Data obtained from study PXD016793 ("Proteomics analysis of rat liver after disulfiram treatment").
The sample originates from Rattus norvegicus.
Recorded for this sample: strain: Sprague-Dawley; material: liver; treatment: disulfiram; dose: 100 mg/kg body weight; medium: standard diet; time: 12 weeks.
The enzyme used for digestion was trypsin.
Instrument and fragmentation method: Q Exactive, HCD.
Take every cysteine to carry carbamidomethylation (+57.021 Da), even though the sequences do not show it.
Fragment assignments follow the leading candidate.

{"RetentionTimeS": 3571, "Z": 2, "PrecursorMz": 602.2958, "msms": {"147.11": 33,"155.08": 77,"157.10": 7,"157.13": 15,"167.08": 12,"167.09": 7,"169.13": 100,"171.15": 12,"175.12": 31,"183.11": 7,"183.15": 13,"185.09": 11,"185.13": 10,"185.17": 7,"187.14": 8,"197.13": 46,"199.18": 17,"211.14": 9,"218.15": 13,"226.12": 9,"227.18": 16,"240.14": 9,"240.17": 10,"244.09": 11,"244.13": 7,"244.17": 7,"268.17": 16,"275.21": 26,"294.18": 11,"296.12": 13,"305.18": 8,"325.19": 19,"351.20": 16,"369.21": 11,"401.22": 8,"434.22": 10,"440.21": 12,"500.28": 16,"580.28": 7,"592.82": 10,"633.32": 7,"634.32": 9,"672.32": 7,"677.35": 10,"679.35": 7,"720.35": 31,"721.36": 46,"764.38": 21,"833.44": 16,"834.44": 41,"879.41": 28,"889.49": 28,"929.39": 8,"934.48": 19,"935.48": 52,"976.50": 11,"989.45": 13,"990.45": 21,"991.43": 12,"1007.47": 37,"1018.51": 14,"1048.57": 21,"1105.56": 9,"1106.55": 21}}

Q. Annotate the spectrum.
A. y(1) at 147.11 | y(2) at 275.21 | y(6) at 677.35 | y(7) at 764.38 | y(8) at 879.41 | y(9) at 1007.47 | y(10) at 1106.55 | b(2) at 197.13 | b(3) at 325.19 | b(4) at 440.21 | b(9) at 929.39 | y(9)-H2O at 989.45 | y(9)-NH3 at 990.45 | a(2) at 169.13

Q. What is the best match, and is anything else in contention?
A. PVQDSGTEDKK (firm)

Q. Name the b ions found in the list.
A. b2, b3, b4 and b9.

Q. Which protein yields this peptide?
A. Signal peptidase complex subunit 1 (Spcs1, D3ZFK5), residues 139 to 149.

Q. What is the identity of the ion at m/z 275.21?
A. The annotation at m/z 275.21 is y(2), which stands for the last 2 residues (KK), charge 1+.

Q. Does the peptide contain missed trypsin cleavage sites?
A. 1, located after K10.